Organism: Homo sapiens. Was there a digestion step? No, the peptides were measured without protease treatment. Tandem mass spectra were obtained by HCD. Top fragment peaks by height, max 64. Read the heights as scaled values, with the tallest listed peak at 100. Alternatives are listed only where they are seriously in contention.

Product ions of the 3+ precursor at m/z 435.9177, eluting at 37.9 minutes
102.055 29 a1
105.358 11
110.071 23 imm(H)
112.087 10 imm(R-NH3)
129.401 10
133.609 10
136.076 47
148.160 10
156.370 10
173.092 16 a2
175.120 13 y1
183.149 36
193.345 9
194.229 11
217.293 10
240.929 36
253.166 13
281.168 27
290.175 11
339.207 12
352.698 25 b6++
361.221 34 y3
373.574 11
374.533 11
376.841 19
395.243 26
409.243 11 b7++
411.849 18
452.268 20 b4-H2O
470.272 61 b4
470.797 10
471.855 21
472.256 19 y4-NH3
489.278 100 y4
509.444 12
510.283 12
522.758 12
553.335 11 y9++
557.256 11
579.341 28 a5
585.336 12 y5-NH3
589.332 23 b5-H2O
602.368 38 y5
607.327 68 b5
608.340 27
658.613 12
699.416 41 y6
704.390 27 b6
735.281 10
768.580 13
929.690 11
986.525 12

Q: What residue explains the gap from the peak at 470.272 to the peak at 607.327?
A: Delta = 137.055; match: histidine (H) (residue mass 137.059).

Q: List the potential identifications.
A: EALRHPIQVSR [very strong]

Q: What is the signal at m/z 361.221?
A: That's y3 at m/z 361.221, in other words the last 3 residues (VSR), charge 1+.